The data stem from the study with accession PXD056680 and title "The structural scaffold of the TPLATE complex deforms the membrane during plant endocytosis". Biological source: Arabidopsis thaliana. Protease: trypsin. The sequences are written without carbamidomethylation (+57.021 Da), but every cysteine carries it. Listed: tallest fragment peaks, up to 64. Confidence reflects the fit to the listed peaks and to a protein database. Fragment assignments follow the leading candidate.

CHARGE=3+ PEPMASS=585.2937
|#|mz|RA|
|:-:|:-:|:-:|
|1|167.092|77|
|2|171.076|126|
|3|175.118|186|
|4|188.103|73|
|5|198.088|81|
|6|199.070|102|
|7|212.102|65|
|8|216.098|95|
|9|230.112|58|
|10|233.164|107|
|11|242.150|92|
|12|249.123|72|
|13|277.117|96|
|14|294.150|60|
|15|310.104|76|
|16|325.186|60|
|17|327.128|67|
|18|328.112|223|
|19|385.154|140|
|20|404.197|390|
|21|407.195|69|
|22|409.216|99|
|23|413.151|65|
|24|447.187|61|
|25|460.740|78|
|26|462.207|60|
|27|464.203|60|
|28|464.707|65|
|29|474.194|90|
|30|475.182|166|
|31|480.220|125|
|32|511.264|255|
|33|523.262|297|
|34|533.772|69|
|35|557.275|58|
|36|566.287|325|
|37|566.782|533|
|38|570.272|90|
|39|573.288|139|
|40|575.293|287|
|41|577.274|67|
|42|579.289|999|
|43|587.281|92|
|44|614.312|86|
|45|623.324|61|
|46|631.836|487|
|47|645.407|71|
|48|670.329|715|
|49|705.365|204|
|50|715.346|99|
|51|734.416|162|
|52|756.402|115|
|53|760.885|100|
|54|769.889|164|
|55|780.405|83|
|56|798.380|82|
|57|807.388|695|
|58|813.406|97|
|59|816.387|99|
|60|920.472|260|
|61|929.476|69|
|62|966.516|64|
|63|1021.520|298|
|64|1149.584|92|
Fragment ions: 175.118 = y1 | 409.216 = y3 | 523.262 = y4 | 670.329 = y5 | 807.388 = y6 | 404.197 = y6^2 | 920.472 = y7 | 460.740 = y7^2 | 1021.520 = y8 | 511.264 = y8^2 | 1149.584 = y9 | 575.293 = y9^2 | 631.836 = y10^2 | 705.365 = y11^2 | 769.889 = y12^2 | 813.406 = y13^2 | 216.098 = b2 | 566.287 = y9-H2O^2 | 566.782 = y9-NH3^2 | 623.324 = y10-NH3^2 | 760.885 = y12-H2O^2 | 198.088 = b2-H2O | 199.070 = b2-NH3 | 327.128 = b3-H2O | 328.112 = b3-NH3 | 474.194 = b4-H2O | 475.182 = b4-NH3 | 587.281 = b5-H2O | 715.346 = b6-H2O | 816.387 = b7-H2O | 929.476 = b8-H2O | 533.772 = b9-H2O^2 | 188.103 = a2 | 579.289 = prec-H2O^3 | 212.102 = internal QT-H2O | 230.112 = internal QT | 242.150 = internal LQ | 249.123 = internal EF-CO | 277.117 = internal EF
Potential peptides: {"QSEFLQTLHFNSFR": "99%"}
PTMs: none
Chemical formula: C80H116N22O23
Monoisotopic mass: 1752.8584 Da
Precursor mass error: +0.5 ppm
Share of listed intensity explained: 79%